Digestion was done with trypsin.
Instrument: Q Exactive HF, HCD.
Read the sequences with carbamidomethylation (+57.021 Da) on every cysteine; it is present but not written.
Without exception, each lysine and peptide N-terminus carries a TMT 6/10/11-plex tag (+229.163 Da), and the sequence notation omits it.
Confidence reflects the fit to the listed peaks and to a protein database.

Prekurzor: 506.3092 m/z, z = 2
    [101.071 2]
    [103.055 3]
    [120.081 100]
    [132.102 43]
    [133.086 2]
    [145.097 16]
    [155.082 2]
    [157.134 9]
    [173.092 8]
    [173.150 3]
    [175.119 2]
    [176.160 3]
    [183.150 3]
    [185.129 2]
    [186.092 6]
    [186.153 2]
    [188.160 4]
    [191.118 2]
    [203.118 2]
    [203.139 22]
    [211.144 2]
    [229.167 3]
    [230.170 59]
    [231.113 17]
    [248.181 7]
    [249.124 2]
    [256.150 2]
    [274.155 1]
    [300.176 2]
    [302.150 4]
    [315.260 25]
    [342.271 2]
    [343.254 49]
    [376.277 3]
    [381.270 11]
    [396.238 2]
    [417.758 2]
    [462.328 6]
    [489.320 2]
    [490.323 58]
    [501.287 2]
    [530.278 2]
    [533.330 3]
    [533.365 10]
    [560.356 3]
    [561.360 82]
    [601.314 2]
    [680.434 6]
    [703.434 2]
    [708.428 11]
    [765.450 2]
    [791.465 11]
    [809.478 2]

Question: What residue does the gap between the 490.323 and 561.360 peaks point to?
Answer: A residue mass of 71.037, that of alanine (A), matches the observed gap of 71.037.

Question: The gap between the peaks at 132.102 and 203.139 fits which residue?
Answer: The residue mass of alanine (A) is 71.037, which matches the gap of 71.037.

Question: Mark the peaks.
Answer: 132.102 y1 +L | 203.139 y2 +A | 343.254 b1 +I | 490.323 b2 +F | 561.360 b3 +A | 708.428 b4 +F | 809.478 b5 +T | 185.129 y2-H2O | 791.465 b5-H2O | 315.260 a1 | 462.328 a2 | 533.365 a3 | 680.434 a4 | 145.097 int TA-CO | 155.082 int TA-H2O | 173.092 int TA | 231.113 int FT-H2O | 249.124 int FT | 120.081 imm F | 230.170 cleaved tag

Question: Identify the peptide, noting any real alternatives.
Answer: IFAFTAL
Probability: 98%

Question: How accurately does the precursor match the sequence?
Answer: That is an error of +3.4 ppm, since the calculated m/z is 506.3075.

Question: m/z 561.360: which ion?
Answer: m/z 561.360 is identified as b3, representing the first 3 residues (IFA), charge 1+.

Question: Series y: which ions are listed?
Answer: y1 and y2.